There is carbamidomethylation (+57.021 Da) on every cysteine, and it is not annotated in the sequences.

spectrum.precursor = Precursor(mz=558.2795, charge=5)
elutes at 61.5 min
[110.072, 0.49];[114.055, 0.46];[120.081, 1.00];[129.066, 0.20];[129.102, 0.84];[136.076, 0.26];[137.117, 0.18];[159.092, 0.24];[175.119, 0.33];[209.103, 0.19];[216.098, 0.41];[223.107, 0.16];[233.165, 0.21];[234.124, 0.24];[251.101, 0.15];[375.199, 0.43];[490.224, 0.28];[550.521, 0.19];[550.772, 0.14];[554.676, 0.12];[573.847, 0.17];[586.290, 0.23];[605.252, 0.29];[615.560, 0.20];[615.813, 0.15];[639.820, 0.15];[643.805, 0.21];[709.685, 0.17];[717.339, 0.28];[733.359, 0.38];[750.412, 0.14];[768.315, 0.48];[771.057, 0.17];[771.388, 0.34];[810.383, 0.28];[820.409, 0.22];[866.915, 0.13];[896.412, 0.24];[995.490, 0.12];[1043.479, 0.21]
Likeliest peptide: (+43.01)-ATNFLAHEKIWFDKFKYDDAER [firm]
Modifications: carbamylation on the N-terminus
Formula: C129H183N33O37
Precursor mass error: +5.7 ppm
Share of listed intensity explained: 66%
Backbone bonds with an ion: 17 of 21
Source protein: Elongation factor 1-delta (EEF1D, P29692)
Protein's organism: Homo sapiens
Precursor neutral mass: 2786.361 Da
Fragment annotation: 110.072 imm(H), 120.081 imm(F), 136.076 imm(Y), 159.092 imm(W), 175.119 y1, 209.103 int(AH), 216.098 b2, 375.199 y3, 490.224 y4, 554.676 p-H2O⁵⁺, 586.290 y9²⁺, 605.252 y5, 643.805 y10²⁺, 709.685 y16³⁺, 717.339 y11²⁺, 733.359 y17³⁺, 768.315 y6, 771.057 y18³⁺, 771.388 y18³⁺ iso1, 810.383 y12²⁺, 866.915 y13²⁺, 896.412 y7, 995.490 y15²⁺, 1043.479 y8

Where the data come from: This one is from Homo sapiens. Sample details: strain: MCF-7; material: cell lysate; method: SILAC, Q Exactive; silac pair: MCF-7 vs MCF-7 control. Digestion was done with trypsin. Fragmentation technique: HCD.